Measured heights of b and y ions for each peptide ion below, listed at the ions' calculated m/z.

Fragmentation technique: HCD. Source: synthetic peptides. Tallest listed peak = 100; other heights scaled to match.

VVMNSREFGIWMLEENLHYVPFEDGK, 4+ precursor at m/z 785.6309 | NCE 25
[147.113,16%] (y1)
[199.144,67%] (b2)
[204.134,20%] (y2)
[330.185,7%] (b3)
[510.750,13%] (b9++)
[567.292,10%] (b10++)
[660.332,24%] (b11++)
[669.649,25%] (y16+++)
[692.325,49%] (y6)
[724.346,25%] (y12++)
[725.852,8%] (b12++)
[782.394,14%] (b13++)
[788.868,47%] (y13++)
[791.393,17%] (y7)
[845.410,100%] (y14++)
[846.915,13%] (b14++)
[910.930,53%] (y15++)
[911.437,84%] (b15++)
[937.446,22%] (y23+++)
[963.472,10%] (b8)
[981.126,97%] (y24+++)
[1003.969,67%] (y16++)
[1014.149,17%] (y25+++)
[1020.493,36%] (b9)
[1133.577,57%] (b10)
[1319.656,10%] (b11)

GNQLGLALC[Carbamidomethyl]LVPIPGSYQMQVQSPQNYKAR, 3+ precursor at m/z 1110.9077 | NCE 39
[172.072,53%] (b2)
[175.119,41%] (y1)
[246.156,31%] (y2)
[269.161,2%] (y4++)
[300.130,81%] (b3)
[374.251,31%] (y3)
[413.214,30%] (b4)
[438.738,5%] (y7++)
[537.314,30%] (y4)
[583.320,18%] (b6)
[651.357,28%] (y5)
[654.357,12%] (b7)
[725.367,3%] (y12++)
[767.441,4%] (b8)
[779.416,8%] (y6)
[789.396,5%] (y13++)
[870.928,2%] (y14++)
[876.469,100%] (y7)
[927.472,2%] (b9)
[963.501,82%] (y8)
[991.481,29%] (y17++)
[1091.559,82%] (y9)
[1096.549,2%] (y19++)
[1190.628,52%] (y10)
[1318.686,41%] (y11)
[1449.727,30%] (y12)
[1577.785,10%] (y13)
[1578.802,11%] (b29++)
[1740.849,4%] (y14)
[1827.881,2%] (y15)
[1884.902,3%] (y16)
[1981.955,18%] (y17)

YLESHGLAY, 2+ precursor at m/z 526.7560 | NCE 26
[182.081,80%] (y1)
[253.118,44%] (y2)
[277.155,38%] (b2)
[344.158,2%] (b6++)
[400.701,5%] (b7++)
[406.197,3%] (b3)
[423.224,1%] (y4)
[436.219,12%] (b8++)
[445.224,3%] (y8++)
[493.229,1%] (b4)
[560.283,8%] (y5)
[630.288,3%] (b5)
[647.315,16%] (y6)
[687.310,10%] (b6)
[776.357,100%] (y7)
[800.394,54%] (b7)
[871.431,85%] (b8)
[889.441,33%] (y8)